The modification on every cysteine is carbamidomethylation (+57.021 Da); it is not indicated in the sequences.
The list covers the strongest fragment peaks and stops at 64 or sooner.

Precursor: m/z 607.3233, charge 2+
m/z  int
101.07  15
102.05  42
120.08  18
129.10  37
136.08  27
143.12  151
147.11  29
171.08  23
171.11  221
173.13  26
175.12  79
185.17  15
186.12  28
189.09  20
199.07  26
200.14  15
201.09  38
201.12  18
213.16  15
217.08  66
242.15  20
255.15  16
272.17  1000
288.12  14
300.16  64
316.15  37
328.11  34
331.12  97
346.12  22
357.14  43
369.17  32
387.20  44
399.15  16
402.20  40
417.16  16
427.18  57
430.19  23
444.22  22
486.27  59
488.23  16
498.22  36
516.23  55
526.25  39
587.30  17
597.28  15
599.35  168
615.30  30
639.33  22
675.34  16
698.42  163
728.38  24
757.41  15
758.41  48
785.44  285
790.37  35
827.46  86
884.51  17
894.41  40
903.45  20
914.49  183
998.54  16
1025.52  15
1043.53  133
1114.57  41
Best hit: VAESEVIVDPR
P(correct): 0.99
Modifications: none; Formula: C52H88N14O19; Theoretical neutral mass: 1212.6350 Da; Explained intensity: 71%; Bonds covered: 9 of 10; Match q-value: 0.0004; Stretches of unproven order: S4-E5
Matched peaks: 102.05: imm E | 143.12: a2 | 171.11: b2 | 175.12: y1 | 185.17: internal VI-CO | 189.09: internal ES-CO | 199.07: internal ES-H2O | 201.09: internal AE | 213.16: internal VI | 217.08: internal ES | 255.15: y2-NH3 | 272.17: y2 | 288.12: internal AES | 300.16: b3 | 316.15: internal SEV | 328.11: internal ESE-H2O | 346.12: internal ESE | 369.17: b4-H2O | 387.20: y3 | 417.16: internal AESE | 486.27: y4 | 488.23: a5 | 498.22: b5-H2O | 516.23: b5 | 587.30: a6 | 597.28: b6-H2O | 599.35: y5 | 615.30: b6 | 698.42: y6 | 728.38: b7 | 914.49: y8 | 1025.52: y9-H2O | 1043.53: y9 | 1114.57: y10

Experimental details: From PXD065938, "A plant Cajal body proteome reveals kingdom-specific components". organism=Nicotiana benthamiana. The study isolates plant Cajal bodies from Nicotiana benthamiana leaves by fluorescence-activated nuclei and particle sorting of coilin-GFP-labelled particles and profiles them by label-free proteomics against nuclear input and negative-control samples. TurboID proximity labelling with Cajal body proteins as baits, against free TurboID, complements the isolated proteome. The deposited runs are search-engine peak list partitions, each pooling spectra from all samples of one experiment. Sample details: material: leaf nuclear fractions and isolated Cajal bodies; extract: fluorescence-activated sorted nuclei and particles, crosslink reversed; method: label-free, Orbitrap Exploris 480, top20 HCD; pooled peak list. The enzyme used for digestion was trypsin. Fragment peaks have been charge-reduced to 1+ wherever their charge could be determined.